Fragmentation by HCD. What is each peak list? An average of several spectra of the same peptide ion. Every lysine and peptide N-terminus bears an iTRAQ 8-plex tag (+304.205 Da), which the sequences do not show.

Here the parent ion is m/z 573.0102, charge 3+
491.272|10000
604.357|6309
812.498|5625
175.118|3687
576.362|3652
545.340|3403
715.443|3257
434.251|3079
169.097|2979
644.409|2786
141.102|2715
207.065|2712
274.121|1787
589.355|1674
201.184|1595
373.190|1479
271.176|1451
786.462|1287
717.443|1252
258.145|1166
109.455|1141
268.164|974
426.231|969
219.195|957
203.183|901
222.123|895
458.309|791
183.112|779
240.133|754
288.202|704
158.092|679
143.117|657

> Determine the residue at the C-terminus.
The residue is arginine (R).

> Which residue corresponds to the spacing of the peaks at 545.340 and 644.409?
The interval measures 99.069 and matches valine (V), residue mass 99.068.

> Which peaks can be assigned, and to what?
y1: 175.118
y2: 288.202
y4: 458.309
y5: 545.340
y6: 644.409
y7: 715.443
y8: 812.498
b1: 434.251
b2: 491.272
b3: 604.357
b4: 717.443
y1-17: 158.092
y2-17: 271.176
b5-18: 786.462
a3: 576.362
internal-PA-28: 141.102
internal-PA: 169.097
internal-AVS-18: 240.133
internal-AVS: 258.145
internal-PAV: 268.164
internal-PAVSA: 426.231

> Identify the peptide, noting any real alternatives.
EGILSTPAVSAVIR
Match confidence: secure, 99%
Other candidates: none close